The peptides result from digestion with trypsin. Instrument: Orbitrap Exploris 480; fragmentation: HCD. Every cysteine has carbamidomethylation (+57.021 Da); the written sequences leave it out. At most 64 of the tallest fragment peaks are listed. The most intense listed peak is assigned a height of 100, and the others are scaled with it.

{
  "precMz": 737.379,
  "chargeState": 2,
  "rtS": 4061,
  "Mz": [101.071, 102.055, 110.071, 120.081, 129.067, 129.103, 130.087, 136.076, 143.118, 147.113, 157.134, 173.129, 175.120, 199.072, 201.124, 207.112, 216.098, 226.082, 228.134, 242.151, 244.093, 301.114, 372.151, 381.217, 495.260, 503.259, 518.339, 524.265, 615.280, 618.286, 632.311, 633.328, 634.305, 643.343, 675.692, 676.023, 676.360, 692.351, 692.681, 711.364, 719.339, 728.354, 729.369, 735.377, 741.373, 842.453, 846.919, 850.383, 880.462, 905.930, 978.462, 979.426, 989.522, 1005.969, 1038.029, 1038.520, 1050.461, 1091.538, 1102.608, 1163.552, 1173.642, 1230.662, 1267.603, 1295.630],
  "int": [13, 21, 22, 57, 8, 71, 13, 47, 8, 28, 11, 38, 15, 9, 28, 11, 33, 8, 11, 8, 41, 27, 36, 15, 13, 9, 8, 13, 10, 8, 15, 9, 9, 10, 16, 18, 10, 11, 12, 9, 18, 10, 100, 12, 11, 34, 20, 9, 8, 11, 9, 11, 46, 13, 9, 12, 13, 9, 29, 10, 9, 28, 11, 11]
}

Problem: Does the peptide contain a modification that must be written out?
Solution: No, none.

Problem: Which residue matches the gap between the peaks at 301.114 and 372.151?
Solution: The peaks are 71.037 apart, matching alanine (A) with residue mass 71.037.

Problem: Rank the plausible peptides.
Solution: NEGALFLPHFNSK
Probability correct: 99%
Lower-ranked matches: none found

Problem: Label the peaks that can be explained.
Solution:
* 729.369 = y6
* 129.103 = y1-H2O
* 120.081 = Imm-F
* 989.522 = y8
* 244.093 = b2
* 372.151 = b4
* 216.098 = a2
* 1102.608 = y9
* 147.113 = y1
* 1230.662 = y11
* 301.114 = b3
* 110.071 = Imm-H
* 102.055 = Imm-E
* 632.311 = b6
* 495.260 = y4
* 130.087 = y1-NH3
* 101.071 = GA-CO internal
* 728.354 = b7-NH3
* 615.280 = b6-NH3
* 711.364 = y6-H2O
* 1173.642 = y10
* 226.082 = b2-H2O
* 129.067 = GA internal
* 242.151 = GAL internal